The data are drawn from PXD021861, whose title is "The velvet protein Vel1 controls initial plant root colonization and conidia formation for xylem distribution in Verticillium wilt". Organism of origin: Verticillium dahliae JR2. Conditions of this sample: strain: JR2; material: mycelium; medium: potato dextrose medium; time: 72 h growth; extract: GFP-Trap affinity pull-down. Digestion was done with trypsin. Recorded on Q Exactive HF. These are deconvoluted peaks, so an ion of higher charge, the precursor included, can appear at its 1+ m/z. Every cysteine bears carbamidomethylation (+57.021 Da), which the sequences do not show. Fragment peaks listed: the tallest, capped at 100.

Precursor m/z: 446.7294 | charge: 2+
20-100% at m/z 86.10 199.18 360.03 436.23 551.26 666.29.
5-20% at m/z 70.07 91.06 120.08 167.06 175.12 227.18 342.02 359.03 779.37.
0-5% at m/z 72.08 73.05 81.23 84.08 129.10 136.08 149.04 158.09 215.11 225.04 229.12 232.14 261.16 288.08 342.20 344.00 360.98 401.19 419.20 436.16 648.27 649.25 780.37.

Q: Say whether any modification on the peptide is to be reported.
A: Modifications to report: none.

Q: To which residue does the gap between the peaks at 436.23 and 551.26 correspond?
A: The separation is 115.03, consistent with aspartate (D) at residue mass 115.03.

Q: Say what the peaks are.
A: {"86.10": "imm. L/I", "120.08": "imm. F", "158.09": "y1-17", "175.12": "y1", "199.18": "a2", "215.11": "y2-17", "227.18": "b2", "229.12": "int LD", "232.14": "y2", "288.08": "int DDG", "342.20": "b3", "436.23": "y4", "551.26": "y5", "648.27": "y6-18", "649.25": "y6-17", "666.29": "y6", "779.37": "y7"}

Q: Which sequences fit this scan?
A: LLDDGFGR
Certainty: secure